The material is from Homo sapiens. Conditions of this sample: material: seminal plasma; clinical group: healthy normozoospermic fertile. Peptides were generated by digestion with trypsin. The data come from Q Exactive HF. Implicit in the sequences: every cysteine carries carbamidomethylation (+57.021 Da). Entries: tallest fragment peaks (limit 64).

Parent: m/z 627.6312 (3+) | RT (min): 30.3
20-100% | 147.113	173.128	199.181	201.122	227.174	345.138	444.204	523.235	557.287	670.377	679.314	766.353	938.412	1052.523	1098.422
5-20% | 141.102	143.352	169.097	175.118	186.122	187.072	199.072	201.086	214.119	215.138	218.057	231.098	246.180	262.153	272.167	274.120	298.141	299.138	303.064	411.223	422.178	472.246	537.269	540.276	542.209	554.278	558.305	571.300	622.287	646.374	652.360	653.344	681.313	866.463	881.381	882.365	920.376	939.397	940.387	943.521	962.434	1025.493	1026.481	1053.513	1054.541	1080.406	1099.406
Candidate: ILTENVICGN[+0.9840]SGVTCSR
Confidence in the match: 99%
PTMs: deamidation on N10
Molecular formula: C75H129N23O29S2
Share of listed intensity explained: 66%
From protein: Mucin-6 (MUC6, Q6W4X9)
Residues: 910-926
Order not shown by the fragments: T3-N5
Assignments: 173.128 internal VT-28; 523.235 y4; 679.314 y6; 199.181 a2; 766.353 y7; 938.412 y9; 1098.422 y10; 670.377 b6; 227.174 b2; 345.138 internal TEN; 201.122 internal VT; 444.204 internal TENV; 175.118 y1; 622.287 y5; 881.381 y8; 1080.406 y10-18; 571.300 b5; 652.360 b6-18; 422.178 y3; 653.344 b6-17; 215.138 internal LT; 186.122 internal NV-28; 218.057 internal CG; 554.278 b5-17; 262.153 y2; 231.098 internal TE; 214.119 internal NV; 920.376 y9-18; 274.120 internal IC